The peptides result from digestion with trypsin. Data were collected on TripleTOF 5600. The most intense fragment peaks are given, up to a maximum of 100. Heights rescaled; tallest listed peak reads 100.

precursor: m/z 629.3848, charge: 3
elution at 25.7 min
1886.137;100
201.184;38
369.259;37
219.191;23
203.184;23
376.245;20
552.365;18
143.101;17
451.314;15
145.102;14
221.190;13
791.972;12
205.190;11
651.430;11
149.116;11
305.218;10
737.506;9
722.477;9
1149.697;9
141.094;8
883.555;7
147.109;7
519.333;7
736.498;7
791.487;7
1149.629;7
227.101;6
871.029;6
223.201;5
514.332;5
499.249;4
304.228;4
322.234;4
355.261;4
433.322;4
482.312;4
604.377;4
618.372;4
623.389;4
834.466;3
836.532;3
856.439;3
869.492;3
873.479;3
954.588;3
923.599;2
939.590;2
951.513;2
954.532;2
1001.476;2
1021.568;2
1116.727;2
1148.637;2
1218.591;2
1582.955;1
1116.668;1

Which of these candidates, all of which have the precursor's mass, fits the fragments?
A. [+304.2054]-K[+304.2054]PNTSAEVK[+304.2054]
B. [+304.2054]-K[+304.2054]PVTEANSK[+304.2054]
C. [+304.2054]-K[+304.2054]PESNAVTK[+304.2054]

Best fit: C

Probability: 0.99
Fragment assignments:
369.259: b1^2
451.314: y1
482.312: b3^2
552.365: y2
618.372: b6^2
623.389: precursor-18^3
651.430: y3
722.477: y4
737.506: b1
1149.629: y8
1886.137: precursor